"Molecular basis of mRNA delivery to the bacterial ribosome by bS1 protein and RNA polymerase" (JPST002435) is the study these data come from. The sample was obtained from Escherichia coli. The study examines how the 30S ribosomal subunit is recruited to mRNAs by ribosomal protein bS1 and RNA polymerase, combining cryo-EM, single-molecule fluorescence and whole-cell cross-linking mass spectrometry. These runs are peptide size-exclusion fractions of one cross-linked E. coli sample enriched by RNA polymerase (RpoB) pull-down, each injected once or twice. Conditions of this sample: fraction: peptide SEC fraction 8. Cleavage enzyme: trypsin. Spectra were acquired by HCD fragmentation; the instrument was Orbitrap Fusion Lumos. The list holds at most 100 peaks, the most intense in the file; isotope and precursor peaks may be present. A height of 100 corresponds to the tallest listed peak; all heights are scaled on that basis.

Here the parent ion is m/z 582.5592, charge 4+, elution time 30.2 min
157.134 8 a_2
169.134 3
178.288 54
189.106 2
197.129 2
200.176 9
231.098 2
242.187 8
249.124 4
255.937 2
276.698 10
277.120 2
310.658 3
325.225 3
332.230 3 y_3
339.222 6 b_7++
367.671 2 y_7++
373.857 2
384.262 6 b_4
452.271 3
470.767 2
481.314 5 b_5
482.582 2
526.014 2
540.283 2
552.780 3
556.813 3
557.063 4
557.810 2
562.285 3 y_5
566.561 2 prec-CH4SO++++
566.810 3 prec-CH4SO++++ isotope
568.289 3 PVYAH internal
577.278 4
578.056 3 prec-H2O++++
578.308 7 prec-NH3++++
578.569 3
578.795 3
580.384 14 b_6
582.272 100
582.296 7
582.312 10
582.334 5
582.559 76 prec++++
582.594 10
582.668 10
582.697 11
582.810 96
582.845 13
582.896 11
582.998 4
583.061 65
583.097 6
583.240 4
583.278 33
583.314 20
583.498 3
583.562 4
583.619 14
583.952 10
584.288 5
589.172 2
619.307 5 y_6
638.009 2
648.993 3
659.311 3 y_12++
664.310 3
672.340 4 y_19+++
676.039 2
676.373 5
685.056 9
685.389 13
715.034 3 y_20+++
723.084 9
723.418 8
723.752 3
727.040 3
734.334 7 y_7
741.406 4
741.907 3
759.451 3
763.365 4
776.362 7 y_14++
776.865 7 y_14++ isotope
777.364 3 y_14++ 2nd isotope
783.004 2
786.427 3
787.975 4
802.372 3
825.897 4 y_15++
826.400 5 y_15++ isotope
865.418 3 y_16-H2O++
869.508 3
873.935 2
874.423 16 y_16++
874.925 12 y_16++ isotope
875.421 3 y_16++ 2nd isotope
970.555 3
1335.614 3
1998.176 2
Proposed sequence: ALKAPVPVYAHVSM(+15.99)IN(+0.98)GDDGKK, probability 98%
Modified residues: oxidation on M14 and deamidation on N16 | Chemical formula: C103H167N27O32S | From protein: Glutamate--tRNA ligase (gltX, Q8XBN2) | Neutral mass: 2326.208 Da | Stretches of unproven order: A1-L2, Y9-A10, H11-I15, G20-K22